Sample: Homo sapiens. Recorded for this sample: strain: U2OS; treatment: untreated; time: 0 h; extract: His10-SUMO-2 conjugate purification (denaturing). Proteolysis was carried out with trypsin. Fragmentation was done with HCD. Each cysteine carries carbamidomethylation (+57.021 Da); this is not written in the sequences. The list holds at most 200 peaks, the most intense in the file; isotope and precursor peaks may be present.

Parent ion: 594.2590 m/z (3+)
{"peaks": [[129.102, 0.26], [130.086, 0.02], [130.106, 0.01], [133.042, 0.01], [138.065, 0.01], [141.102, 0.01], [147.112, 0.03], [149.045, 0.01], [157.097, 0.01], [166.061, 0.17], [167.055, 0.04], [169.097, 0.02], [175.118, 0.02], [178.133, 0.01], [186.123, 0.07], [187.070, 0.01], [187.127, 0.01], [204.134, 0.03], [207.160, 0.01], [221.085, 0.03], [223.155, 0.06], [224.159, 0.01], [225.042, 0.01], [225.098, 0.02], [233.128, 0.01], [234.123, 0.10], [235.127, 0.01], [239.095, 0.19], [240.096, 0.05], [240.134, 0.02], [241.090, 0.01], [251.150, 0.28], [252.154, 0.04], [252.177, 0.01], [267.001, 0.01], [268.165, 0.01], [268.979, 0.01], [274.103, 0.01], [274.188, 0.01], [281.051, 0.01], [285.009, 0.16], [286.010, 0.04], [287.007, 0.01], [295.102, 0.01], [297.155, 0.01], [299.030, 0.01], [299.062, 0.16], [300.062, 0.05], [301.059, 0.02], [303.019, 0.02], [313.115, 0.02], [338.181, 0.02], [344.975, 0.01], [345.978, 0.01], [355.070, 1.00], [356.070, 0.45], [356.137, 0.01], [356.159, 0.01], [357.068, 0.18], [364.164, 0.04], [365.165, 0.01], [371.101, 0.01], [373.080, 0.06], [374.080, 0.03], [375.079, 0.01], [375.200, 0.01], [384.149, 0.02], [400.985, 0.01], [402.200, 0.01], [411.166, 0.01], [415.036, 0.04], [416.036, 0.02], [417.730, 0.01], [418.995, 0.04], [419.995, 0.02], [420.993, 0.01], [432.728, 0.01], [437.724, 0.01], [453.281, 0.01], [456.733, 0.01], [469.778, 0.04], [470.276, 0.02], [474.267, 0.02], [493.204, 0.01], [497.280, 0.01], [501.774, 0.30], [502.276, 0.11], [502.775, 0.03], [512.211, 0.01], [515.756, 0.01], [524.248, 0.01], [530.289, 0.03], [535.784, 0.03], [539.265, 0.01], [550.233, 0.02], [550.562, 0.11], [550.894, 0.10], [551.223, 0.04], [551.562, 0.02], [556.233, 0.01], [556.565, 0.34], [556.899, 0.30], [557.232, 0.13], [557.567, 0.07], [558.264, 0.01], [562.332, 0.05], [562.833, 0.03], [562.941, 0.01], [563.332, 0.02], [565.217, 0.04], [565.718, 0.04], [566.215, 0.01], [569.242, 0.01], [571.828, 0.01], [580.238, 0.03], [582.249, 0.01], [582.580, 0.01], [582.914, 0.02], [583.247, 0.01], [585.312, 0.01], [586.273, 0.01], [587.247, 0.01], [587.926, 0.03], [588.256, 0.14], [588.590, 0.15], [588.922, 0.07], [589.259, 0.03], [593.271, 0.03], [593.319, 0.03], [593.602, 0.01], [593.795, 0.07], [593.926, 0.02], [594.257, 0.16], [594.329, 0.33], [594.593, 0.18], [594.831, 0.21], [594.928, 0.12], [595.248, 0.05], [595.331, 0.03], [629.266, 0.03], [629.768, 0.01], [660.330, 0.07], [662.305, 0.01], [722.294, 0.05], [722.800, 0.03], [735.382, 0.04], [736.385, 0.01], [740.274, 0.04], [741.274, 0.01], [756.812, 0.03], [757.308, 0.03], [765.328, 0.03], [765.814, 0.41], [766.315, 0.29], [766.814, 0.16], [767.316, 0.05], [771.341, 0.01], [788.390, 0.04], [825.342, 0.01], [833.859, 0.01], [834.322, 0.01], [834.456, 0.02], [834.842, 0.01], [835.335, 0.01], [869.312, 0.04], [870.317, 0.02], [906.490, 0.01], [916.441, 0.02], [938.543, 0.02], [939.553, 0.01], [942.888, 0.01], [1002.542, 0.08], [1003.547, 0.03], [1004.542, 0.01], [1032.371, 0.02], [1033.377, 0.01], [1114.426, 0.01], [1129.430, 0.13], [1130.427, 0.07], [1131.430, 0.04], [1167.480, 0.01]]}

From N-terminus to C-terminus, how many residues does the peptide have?
The peptide has 15 residues.

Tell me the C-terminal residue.
Lysine, symbol K.

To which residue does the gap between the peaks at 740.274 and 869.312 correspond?
With a residue mass of 129.043, glutamate (E) matches the gap of 129.038.

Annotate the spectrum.
129.102,y1-H2O
130.086,y1-NH3
130.106,y1-H2O isotope
133.042,C(cam) immonium
147.112,y1
186.123,y2-H2O
187.127,y2-H2O isotope
204.134,y2
223.155,a2
224.159,a2 isotope
251.150,b2
252.154,b2 isotope
274.103,int. SGE
338.181,b3
364.164,y3
365.165,y3 isotope
375.200,b7++
402.200,int. SGEK
456.733,b8++
493.204,y4
524.248,b5
556.565,y14+++
556.899,y14+++ isotope
557.232,y14+++ 2nd isotope
557.567,y14+++ 3rd isotope
565.217,y9++
565.718,y9++ isotope
566.215,y9++ 2nd isotope
580.238,y5
588.256,parent-H2O+++
588.590,parent-H2O+++ isotope
588.922,parent-H2O+++ 2nd isotope
589.259,parent-H2O+++ 3rd isotope
594.257,parent+++
594.593,parent+++ isotope
594.928,parent+++ 2nd isotope
629.266,y10++
629.768,y10++ isotope
722.294,y12++
722.800,y12++ isotope
740.274,y6
741.274,y6 isotope
756.812,y13-H2O++
757.308,y13-H2O++ isotope
765.814,y13++
766.315,y13++ isotope
766.814,y13++ 2nd isotope
767.316,y13++ 3rd isotope
825.342,y14-H2O++
869.312,y7
870.317,y7 isotope
1032.371,y8
1033.377,y8 isotope
1129.430,y9
1130.427,y9 isotope
1131.430,y9 2nd isotope

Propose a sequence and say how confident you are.
IHSGEKPYECSECGK
Conf.: confident